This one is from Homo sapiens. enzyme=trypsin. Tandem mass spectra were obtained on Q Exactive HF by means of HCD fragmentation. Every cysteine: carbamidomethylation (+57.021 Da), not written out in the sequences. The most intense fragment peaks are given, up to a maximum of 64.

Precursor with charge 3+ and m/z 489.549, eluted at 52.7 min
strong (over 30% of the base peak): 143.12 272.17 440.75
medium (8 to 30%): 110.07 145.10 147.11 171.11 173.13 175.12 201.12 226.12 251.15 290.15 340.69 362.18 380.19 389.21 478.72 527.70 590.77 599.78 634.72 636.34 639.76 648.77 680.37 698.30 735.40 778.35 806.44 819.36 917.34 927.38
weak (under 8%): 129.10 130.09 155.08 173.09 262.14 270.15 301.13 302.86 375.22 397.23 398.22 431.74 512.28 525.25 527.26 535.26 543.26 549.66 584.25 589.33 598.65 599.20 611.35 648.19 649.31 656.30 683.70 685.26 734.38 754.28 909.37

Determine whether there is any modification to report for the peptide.
Yes. Reportable: phosphorylation on S10.

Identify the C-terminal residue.
Arginine, i.e. R.

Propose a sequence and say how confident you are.
AVELHYEEGS(ph)PR, 99%

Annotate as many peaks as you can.
110.07 = immonium H, 143.12 = a2, 171.11 = b2, 175.12 = y1, 251.15 = int. LH, 272.17 = y2, 301.13 = int. HY, 362.18 = int. ELH-H2O, 380.19 = int. ELH, 398.22 = y4-H3PO4, 478.72 = y8-H3PO4 2+, 527.26 = y5-H3PO4, 527.70 = y8 2+, 535.26 = y9-H3PO4 2+, 543.26 = int. ELHY, 584.25 = y9 2+, 599.78 = y10-H3PO4 2+, 639.76 = y10-H2O 2+, 648.77 = y10 2+, 649.31 = y11-H3PO4 2+, 656.30 = y6-H3PO4, 698.30 = y11 2+, 754.28 = y6, 819.36 = y7-H3PO4, 917.34 = y7

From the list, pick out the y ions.
y1, y2, y6, y7, y8, y9, y10 and y11.